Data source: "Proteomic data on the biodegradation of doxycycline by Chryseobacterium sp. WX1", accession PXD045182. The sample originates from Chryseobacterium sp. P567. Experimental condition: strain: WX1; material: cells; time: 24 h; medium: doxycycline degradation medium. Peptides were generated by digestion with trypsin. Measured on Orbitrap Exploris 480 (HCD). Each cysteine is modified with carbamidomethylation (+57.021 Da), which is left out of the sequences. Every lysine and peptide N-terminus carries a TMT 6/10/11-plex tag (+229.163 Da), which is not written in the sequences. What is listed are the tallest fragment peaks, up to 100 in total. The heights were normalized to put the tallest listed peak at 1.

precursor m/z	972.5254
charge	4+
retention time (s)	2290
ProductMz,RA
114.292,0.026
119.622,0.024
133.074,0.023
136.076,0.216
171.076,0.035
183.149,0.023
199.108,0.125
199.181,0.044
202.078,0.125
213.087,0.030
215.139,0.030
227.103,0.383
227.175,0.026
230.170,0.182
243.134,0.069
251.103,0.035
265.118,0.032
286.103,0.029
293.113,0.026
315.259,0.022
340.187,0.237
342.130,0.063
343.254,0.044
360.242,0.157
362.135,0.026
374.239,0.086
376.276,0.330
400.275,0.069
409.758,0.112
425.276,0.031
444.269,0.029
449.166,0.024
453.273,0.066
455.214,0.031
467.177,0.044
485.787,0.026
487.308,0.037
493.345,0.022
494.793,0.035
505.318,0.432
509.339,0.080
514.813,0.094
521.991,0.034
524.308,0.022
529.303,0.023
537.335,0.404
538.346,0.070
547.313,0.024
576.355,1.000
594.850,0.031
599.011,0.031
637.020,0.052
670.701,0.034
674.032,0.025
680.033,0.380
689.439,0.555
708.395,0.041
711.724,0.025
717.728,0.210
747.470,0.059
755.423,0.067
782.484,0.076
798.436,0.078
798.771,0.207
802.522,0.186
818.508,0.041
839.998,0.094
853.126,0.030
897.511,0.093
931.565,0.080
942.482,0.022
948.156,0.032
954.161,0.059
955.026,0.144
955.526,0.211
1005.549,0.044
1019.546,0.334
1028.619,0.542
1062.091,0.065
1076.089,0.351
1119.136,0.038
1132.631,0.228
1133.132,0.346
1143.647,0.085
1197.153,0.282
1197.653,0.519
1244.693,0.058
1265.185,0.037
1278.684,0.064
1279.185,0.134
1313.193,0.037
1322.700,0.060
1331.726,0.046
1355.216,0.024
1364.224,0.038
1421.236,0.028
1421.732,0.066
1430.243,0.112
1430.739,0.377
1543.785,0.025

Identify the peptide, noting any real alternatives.
LGHPIASTSIKDDDEIIEYSTDPELIAEK, 0.99

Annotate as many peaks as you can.
y1 376.276, y2 505.318, y3 576.355, y4 689.439, y5 802.522, y6 931.565, y7 1028.619, y7^2+ 514.813, y8 1143.647, y9 1244.693, y10 1331.726, b1 343.254, b2 400.275, b3 537.335, b5 747.470, b5^2+ 374.239, b6 818.508, b6^2+ 409.758, b7^2+ 453.273, b9^2+ 547.313, b11^2+ 782.484, b11^3+ 521.991, b12^2+ 839.998, b13^2+ 897.511, b14^2+ 955.026, b14^3+ 637.020, b15^2+ 1019.546, b15^3+ 680.033, b16^2+ 1076.089, b16^3+ 717.728, b17^2+ 1132.631, b17^3+ 755.423, b18^2+ 1197.153, b18^3+ 798.436, b19^2+ 1278.684, b22^2+ 1430.243, y2-H2O 487.308, b7-H2O^2+ 444.269, b8-H2O^2+ 494.793, b10-H2O^2+ 594.850, b20-H2O^2+ 1313.193, b22-H2O^2+ 1421.236, b22-NH3^2+ 1421.732, a1 315.259, a3 509.339, int(PE-CO) 199.108, int(II-CO) 199.181, int(DP) 213.087, int(EI-CO) 215.139, int(PE) 227.103, int(II) 227.175, int(EI) 243.134, int(YS) 251.103, int(EY-CO) 265.118, int(EY) 293.113, int(PEL) 340.187, int(DPE) 342.130, int(DPEL) 455.214, int(YSTD) 467.177, int(PELIA) 524.308, immonium Y 136.076, whole tag 230.170, b18^3+ 13C 798.771, b14^2+ 13C 955.526, b17^2+ 13C 1133.132, b18^2+ 13C 1197.653, b19^2+ 13C 1279.185

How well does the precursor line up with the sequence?
The mass error is +0.4 ppm, as the calculated m/z is 972.5250.

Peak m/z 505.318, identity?
The peak at m/z 505.318 belongs to y2, i.e. the last 2 residues (EK), charge 1+.

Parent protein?
Threonylcarbamoyl-AMP synthase (EU348_10480, A0A411DMI9, Chryseobacterium indologenes), residues 136 to 164 (shared; other genes: 3).